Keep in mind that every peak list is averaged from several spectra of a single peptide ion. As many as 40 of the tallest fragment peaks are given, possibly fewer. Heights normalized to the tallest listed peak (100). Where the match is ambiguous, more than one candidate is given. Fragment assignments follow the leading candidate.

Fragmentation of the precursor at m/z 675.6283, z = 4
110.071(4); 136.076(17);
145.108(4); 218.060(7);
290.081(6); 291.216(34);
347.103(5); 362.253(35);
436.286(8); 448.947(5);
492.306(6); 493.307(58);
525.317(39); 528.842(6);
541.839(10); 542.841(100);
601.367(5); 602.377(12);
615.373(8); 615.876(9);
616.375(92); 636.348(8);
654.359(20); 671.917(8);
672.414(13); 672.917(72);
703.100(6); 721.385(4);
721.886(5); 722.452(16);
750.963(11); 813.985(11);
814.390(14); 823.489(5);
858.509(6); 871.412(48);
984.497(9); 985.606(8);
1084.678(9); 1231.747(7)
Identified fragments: 291.216 is y1 | 362.253 is y2 | 525.317 is y3 | 654.359 is y4 | 814.390 is y5 | 871.412 is y6 | 984.497 is y7 | 436.286 is b5^2+ | 985.606 is b6 | 493.307 is b6^2+ | 1084.678 is b7 | 542.841 is b7^2+ | 1231.747 is b8 | 616.375 is b8^2+ | 672.917 is b9^2+ | 722.452 is b10^2+ | 750.963 is b11^2+ | 858.509 is b14^2+ | 636.348 is y4-H2O | 813.985 is b13-H2O^2+ | 218.060 is int. GC[+57.0215] | 290.081 is int. C[+57.0215]E | 347.103 is int. GC[+57.0215]E | 136.076 is Imm-Y | 145.108 is cleaved tag
Call: [+144.1021]-K[+144.1021]LNNLNVFLVGSGALGC[+57.0215]EYAK[+144.1021] [99%]
Molecular formula: C113[13C]9H199N30[15N]3O33S | Theoretical neutral mass: 2698.4842 Da | Share of listed intensity explained: 86% | Backbone bonds with an ion: 14 of 20 | Residues whose order the peaks leave open: K1-L5, S12-A14

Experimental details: The sample is from Plasmodium falciparum. Frag. method: HCD.